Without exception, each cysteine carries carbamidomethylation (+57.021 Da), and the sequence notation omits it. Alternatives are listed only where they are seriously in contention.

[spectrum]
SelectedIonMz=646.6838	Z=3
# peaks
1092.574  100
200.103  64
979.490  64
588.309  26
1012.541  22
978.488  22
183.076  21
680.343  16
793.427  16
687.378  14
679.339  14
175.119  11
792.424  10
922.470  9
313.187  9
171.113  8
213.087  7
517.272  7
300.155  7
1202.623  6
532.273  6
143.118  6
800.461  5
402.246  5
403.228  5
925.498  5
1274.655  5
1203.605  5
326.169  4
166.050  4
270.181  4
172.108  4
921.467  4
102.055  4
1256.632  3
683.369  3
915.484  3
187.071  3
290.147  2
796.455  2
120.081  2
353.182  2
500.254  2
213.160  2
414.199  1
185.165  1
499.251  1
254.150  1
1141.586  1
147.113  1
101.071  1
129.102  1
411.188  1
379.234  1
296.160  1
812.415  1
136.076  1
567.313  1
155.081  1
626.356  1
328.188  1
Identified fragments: 175.119 -> y1 +R, 402.246 -> y3 +VQ, 517.272 -> y4 +D, 588.309 -> y5 +A, 687.378 -> y6 +V, 800.461 -> y7 +L, 915.484 -> y8 +D, 1012.541 -> y9 +P, 1141.586 -> y10 +E, 171.113 -> b2 +AV, 270.181 -> b3 +V, 626.356 -> b6 +LDQ, 683.369 -> b7 +G, 796.455 -> b8 +L, 925.498 -> b9 +E, 143.118 -> a2, 300.155 -> int(GLE), 326.169 -> int(PDL), 328.188 -> int(VLD), 414.199 -> int(LDQG), 101.071 -> imm(Q), 102.055 -> imm(E)
Best candidate: AVVLDQGLEPDLVADVQR as its M+1 isotope
Confidence: 0.90
Theoretical neutral mass: 1936.0266 Da
Intensity explained: 25%
Backbone bonds with an ion: 13 of 17
Observed mass: 1937.030 Da (M+1 peak)
Stretches of unproven order: A1-V2, L4-Q6, V16-Q17

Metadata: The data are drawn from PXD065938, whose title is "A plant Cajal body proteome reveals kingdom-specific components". Species of origin: Nicotiana benthamiana. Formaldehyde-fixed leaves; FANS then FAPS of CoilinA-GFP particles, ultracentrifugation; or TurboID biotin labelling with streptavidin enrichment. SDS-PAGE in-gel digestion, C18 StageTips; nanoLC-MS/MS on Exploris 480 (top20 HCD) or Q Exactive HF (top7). Conditions of this sample: material: leaf nuclear fractions and isolated Cajal bodies; extract: fluorescence-activated sorted nuclei and particles, crosslink reversed; method: label-free, Orbitrap Exploris 480, top20 HCD; pooled peak list. enzyme=trypsin. Processing: isotope clusters collapsed and converted to charge 1; other peaks left as measured.